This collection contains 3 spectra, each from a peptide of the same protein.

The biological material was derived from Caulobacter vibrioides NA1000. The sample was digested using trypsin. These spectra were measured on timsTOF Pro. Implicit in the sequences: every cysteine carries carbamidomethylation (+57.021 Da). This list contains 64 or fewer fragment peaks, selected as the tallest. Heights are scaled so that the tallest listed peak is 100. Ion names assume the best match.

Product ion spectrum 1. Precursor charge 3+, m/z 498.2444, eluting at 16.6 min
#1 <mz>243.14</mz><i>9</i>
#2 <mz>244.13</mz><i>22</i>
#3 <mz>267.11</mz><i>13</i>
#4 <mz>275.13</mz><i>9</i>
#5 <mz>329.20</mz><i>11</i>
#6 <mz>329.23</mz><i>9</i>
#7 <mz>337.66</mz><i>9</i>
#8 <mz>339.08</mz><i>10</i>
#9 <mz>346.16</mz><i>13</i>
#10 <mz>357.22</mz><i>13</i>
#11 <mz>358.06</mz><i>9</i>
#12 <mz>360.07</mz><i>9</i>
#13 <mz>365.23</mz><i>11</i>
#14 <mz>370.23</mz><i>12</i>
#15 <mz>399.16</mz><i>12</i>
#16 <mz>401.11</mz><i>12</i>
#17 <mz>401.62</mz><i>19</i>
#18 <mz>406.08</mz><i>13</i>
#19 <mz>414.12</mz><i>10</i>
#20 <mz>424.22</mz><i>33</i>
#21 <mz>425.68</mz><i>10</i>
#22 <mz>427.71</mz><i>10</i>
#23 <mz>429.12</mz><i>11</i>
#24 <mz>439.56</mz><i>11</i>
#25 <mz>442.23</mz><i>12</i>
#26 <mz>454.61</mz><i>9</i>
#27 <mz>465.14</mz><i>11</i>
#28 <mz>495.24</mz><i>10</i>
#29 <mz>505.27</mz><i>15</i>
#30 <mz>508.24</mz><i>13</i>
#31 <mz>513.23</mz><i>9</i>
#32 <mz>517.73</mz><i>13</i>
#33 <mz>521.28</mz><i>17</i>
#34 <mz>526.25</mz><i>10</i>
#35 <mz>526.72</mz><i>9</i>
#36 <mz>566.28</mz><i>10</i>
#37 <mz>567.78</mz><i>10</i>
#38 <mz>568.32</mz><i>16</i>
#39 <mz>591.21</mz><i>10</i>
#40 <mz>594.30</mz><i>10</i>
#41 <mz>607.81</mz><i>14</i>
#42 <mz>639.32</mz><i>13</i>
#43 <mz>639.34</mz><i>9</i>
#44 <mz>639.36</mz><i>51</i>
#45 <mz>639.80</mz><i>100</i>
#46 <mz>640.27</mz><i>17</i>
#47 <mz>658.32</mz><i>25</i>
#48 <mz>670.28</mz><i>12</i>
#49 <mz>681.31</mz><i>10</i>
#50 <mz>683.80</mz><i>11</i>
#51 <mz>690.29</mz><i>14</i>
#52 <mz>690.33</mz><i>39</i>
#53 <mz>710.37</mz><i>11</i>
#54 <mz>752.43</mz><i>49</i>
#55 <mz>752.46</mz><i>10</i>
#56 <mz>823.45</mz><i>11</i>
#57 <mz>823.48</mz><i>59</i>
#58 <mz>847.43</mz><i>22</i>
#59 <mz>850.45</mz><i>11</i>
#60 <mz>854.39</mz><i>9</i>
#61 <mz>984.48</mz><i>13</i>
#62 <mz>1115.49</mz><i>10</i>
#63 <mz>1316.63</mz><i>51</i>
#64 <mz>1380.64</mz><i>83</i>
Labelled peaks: 639.80 y10++, 690.33 y11++, 424.22 y7++, 658.32 y11-CH4SO++, 847.43 y7, 346.16 internal-HHA, 984.48 y8, 508.24 y4-H2O, 710.37 y6, 427.71 b7++, 526.25 y4, 681.31 y11-H2O++, 566.28 y9++, 639.34 y5, 854.39 b7
Best hit: ITM[+15.9949]FHHAIESYK (prob. 0.99)
Probable second peptide in the scan: TAALAAQPRP [z=2] - 244.13 b3, 568.32 y5, 639.36 y6, 823.48 y8

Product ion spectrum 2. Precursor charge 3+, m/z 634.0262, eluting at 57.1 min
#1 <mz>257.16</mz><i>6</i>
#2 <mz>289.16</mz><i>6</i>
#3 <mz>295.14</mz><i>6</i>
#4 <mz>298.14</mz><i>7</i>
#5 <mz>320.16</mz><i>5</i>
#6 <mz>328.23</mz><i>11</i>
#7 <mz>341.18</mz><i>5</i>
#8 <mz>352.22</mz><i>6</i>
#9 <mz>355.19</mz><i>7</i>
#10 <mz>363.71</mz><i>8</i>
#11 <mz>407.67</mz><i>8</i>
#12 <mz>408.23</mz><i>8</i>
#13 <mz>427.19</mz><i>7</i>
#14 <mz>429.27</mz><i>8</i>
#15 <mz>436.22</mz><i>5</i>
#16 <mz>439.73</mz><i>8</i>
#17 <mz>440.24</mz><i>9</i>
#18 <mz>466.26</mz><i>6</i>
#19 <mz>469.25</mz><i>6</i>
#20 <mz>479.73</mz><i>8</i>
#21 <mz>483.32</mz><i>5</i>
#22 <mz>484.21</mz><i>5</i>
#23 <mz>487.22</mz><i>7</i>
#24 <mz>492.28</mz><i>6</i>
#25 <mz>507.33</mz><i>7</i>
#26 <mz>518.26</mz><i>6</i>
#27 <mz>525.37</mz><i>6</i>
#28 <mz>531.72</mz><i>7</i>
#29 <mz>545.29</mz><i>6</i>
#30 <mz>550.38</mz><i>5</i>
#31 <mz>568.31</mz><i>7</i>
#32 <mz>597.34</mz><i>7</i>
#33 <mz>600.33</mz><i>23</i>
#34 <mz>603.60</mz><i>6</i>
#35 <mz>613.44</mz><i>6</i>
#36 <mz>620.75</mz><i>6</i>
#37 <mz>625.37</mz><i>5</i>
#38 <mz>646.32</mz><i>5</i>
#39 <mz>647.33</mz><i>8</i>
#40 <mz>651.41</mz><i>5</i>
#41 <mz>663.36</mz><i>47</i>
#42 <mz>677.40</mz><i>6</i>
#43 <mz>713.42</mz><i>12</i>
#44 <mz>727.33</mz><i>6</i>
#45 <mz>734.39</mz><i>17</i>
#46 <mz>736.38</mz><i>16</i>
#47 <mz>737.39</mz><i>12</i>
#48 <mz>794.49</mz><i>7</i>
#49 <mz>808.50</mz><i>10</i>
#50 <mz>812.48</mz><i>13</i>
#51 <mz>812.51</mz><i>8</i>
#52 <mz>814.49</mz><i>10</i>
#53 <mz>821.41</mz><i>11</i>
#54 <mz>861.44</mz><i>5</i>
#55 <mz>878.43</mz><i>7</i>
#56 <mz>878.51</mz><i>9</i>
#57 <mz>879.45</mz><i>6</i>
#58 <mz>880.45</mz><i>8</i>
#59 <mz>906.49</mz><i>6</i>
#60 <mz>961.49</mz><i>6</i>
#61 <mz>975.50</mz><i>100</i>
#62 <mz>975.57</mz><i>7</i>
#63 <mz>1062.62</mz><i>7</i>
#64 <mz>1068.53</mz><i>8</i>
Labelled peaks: 975.50 y10, 663.36 y6, 600.33 b7, 734.39 y7, 812.48 b9, 713.42 b8, 821.41 y8, 429.27 internal-TTLL, 439.73 y9++, 479.73 y10-NH3++, 878.43 y9, 355.19 internal-LPGS, 427.19 internal-PGSAN, 794.49 b9-H2O, 289.16 y3, 906.49 y19-NH3++, 646.32 y6-NH3, 861.44 y9-NH3, 436.22 y4
Best hit: AGGVTTLLVLPGSANLFGGR (prob. 0.99)

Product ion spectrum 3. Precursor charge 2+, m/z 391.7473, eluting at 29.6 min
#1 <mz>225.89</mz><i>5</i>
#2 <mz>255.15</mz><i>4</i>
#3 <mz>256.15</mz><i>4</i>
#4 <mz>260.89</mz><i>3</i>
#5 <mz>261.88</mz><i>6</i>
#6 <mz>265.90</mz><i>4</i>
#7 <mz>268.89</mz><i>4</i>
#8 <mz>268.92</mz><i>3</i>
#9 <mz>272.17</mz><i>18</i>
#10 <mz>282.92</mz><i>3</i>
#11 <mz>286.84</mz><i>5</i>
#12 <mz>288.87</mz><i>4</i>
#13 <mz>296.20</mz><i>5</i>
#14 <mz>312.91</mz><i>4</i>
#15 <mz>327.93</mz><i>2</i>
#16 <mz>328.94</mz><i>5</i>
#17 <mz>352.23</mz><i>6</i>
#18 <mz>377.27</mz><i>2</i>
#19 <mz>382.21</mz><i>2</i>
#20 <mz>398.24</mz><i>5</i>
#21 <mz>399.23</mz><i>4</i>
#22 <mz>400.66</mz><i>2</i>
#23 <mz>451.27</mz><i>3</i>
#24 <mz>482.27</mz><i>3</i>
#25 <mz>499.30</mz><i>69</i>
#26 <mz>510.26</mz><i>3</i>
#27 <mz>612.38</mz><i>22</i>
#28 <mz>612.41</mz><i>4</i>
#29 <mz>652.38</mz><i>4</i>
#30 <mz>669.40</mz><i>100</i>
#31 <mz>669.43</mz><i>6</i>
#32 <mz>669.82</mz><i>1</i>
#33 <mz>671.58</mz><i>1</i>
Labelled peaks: 669.40 y6, 499.30 y4, 612.38 y5, 272.17 y2, 398.24 b4, 652.38 y6-NH3, 255.15 y2-NH3, 482.27 y4-NH3
Best hit: LGINIPR (prob. 0.99)

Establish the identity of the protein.
Imidazolonepropionase related amidohydrolase (CCNA_02050, A0A0H3C824).

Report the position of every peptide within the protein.
AGGVTTLLVLPGSANLFGGR (176-195), ITMFHHAIESYK (321-332), LGINIPR (402-408).

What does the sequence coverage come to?
8% of the sequence (39 out of 489 residues).